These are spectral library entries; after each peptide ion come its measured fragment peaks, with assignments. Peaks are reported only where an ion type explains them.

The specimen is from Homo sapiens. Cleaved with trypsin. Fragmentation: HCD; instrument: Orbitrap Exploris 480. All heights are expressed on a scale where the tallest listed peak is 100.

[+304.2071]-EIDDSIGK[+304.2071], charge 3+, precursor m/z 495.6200
173.128/7 <int(SI-CO)>,175.071/2 <int(DS-CO)>,185.056/4 <int(DS-H2O)>
201.123/2 <int(SI)>,203.066/2 <int(DS)>,226.164/2 <y1^2+>
229.118/2 <int(ID)>,231.061/4 <int(DD)>,305.214/14 <tag ion>
406.262/5 <a1>,434.257/41 <b1>,451.320/16 <y1>
508.341/100 <y2>,519.346/4 <a2>,529.332/3 <b2-H2O>
547.341/20 <b2>,621.425/6 <y3>,644.358/2 <b3-H2O>
662.368/23 <b3>,759.385/2 <b4-H2O>,777.395/46 <b4>
836.432/7 <a5>,846.417/22 <b5-H2O>,864.427/20 <b5>
P(correct): 99%

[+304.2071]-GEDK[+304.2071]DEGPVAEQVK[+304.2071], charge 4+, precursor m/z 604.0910
305.214/29 <tag ion>,451.320/98 <y1>,491.278/33 <b2>
550.388/36 <y2>,577.320/33 <b5^2+>,641.842/19 <b6^2+>
661.420/12 <y3-NH3>,670.353/100 <b7^2+>,768.413/15 <b9^2+>
P(correct): 99%

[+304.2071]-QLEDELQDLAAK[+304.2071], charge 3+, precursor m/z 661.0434
305.214/17 <tag ion>,357.177/13 <int(LQD)>,405.277/9 <a1>
433.273/67 <b1>,451.320/62 <y1>,522.357/60 <y2>
546.357/29 <b2>,593.394/50 <y3>,675.399/37 <b3>
706.477/8 <y4>,790.426/52 <b4>,821.504/10 <y5>
891.474/11 <a5>,919.469/100 <b5>,1032.553/23 <b6>
1275.640/12 <b8>
P(correct): 99%

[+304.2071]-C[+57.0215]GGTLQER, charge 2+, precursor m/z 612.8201
112.087/19 <Imm-R-NH3>,157.108/6 <y1-H2O>,158.092/29 <y1-NH3>
175.119/100 <y1>,287.135/7 <y2-NH3>,304.161/9 <y2>
305.215/16 <tag ion>,465.245/7 <b1>,545.304/10 <y4>
579.288/10 <b3>,652.342/10 <a4>,662.324/8 <b4-H2O>
680.336/34 <b4>,760.396/18 <y7>,793.420/12 <b5>
921.477/7 <b6>
P(correct): 99%

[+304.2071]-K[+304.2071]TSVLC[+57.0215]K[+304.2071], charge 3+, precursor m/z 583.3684
305.214/54 <tag ion>,369.261/15 <b1^2+>,419.785/16 <b2^2+>
451.319/100 <y1>,463.302/37 <b3^2+>,512.835/29 <b4^2+>
569.377/15 <b5^2+>,611.350/46 <y2>,724.434/39 <y3>
737.516/12 <b1>,823.500/11 <y4>,1011.580/27 <y6>
P(correct): 99%

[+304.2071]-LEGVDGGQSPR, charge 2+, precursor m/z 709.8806
112.087/12 <Imm-R-NH3>,158.092/8 <y1-NH3>,175.119/35 <y1>
255.145/24 <y2-NH3>,272.171/16 <y2>,305.214/26 <tag ion>
342.176/8 <y3-NH3>,390.303/7 <a1>,418.298/15 <b1>
547.339/9 <b2>,601.304/100 <y6>,604.361/7 <b3>
703.429/4 <b4>,818.457/10 <b5>,872.420/22 <y9>
1001.465/10 <y10>,1060.559/5 <b8>
P(correct): 99%